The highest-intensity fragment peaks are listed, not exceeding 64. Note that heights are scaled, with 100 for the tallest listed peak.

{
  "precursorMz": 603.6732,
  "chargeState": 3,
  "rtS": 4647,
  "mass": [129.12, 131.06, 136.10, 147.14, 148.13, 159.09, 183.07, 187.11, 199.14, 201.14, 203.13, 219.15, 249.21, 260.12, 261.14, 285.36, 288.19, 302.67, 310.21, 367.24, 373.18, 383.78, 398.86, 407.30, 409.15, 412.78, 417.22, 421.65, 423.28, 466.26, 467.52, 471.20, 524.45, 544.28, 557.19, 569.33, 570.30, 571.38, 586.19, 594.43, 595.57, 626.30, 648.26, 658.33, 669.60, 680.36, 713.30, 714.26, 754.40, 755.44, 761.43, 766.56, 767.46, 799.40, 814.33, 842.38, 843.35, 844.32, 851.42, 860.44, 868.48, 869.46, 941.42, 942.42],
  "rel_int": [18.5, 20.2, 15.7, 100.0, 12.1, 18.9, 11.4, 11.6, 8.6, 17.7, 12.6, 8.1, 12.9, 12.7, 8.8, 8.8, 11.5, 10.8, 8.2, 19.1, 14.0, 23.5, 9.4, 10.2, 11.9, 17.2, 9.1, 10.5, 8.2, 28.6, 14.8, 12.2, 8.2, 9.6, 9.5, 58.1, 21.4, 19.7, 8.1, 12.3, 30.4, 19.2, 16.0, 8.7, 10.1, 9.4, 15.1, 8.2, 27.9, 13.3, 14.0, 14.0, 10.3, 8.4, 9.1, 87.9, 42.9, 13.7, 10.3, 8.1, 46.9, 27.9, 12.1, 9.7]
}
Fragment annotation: 147.14 is y(1) +K, 260.12 is y(2) +L, 373.18 is y(3) +L, 187.11 is y(3)(2+), 569.33 is y(5) +PV, 285.36 is y(5)(2+), 754.40 is y(7) +GQ, 868.48 is y(8) +N, 367.24 is b(3) +RPL, 466.26 is b(4) +V, 626.30 is b(5) +C(+57.02), 713.30 is b(6) +S, 842.38 is b(7) +E, 421.65 is b(7)(2+), 941.42 is b(8) +V, 471.20 is b(8)(2+), 557.19 is b(10)(2+) +NG, 680.36 is y(6)-NH3, 814.33 is a(7), 129.12 is a(1) or y(1)-H2O, 570.30 is y(5) M+1, 714.26 is b(6) M+1, 755.44 is y(7) M+1, 843.35 is b(7) M+1, 869.46 is y(8) M+1
Matches:
- RPLVC(+57.02)SEVNGQPVLLK [0.99]
Chemical formula: C79H137N23O23S | Precursor error: -0.0 ppm | Backbone bonds with an ion: 12 of 15 | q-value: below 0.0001 | Neutral mass: 1807.998 Da | Order not fixed by the main ion series: R1-L3, P12-V13

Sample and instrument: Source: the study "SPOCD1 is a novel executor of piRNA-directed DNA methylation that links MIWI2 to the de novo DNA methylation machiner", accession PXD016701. Sampled organism(s): Mus musculus. The protease here was trypsin. Instrument = Orbitrap Fusion Lumos; fragmentation = HCD. Fragments were measured at unit resolution, so match them within 0.5 m/z.